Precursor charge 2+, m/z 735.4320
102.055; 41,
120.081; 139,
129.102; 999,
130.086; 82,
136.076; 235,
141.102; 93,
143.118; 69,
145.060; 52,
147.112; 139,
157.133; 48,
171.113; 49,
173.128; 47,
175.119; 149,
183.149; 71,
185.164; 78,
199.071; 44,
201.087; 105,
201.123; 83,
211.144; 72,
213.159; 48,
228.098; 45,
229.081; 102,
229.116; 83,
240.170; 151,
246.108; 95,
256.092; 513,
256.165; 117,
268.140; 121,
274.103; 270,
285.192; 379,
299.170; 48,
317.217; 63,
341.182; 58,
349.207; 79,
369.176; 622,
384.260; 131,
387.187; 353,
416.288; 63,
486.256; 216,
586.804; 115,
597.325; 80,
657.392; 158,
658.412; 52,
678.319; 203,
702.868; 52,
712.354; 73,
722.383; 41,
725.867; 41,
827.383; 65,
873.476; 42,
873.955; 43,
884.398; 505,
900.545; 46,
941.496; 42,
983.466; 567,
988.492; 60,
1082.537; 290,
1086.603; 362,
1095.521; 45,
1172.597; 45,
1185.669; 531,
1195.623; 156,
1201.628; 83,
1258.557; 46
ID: [+57.0215]-VKVGEEIEIVGIK [medium, 80%] or other [very low, 20%]
What each peak is: 147.112 y1; 317.217 y3; 416.288 y4; 658.412 y6; 900.545 y8; 1086.603 y10; 1185.669 y11; 657.392 y12(2+); 285.192 b2; 384.260 b3; 941.496 b8; 130.086 y1-17; 341.182 b6-18(2+); 597.325 b11-17(2+); 129.102 a1; 102.055 imm(E)

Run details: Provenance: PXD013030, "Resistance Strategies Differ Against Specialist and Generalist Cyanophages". Experimental condition: organism: Synechococcus; treatment: cyanophage infection. The digestion used trypsin. MS2 spectra: HCD, acquired on Q Exactive.